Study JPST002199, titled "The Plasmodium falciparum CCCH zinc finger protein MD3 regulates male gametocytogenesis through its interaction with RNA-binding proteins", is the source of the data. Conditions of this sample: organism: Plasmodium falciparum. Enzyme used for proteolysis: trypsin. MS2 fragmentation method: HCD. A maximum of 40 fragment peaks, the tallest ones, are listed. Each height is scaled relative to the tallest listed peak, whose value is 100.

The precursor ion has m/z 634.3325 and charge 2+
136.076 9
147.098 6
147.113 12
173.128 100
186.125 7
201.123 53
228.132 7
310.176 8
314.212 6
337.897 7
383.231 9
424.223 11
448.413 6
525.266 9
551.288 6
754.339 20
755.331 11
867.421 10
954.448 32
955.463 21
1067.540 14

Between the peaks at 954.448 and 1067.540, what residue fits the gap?
A residue mass of 113.084, that of leucine or isoleucine (L/I), matches the observed gap of 113.092.

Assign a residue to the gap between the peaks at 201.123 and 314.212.
The match is leucine or isoleucine (L/I): gap 113.089, residue mass 113.084.

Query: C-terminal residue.
Lysine, written K.

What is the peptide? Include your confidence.
SIISINDTNYK (firm)

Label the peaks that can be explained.
136.076: imm(Y) | 147.113: y(1) | 173.128: a(2) | 201.123: b(2) | 228.132: internal IN | 310.176: y(2) | 314.212: b(3) | 383.231: b(4)-H2O | 424.223: y(3) | 525.266: y(4) | 754.339: y(6) | 867.421: y(7) | 954.448: y(8) | 1067.540: y(9)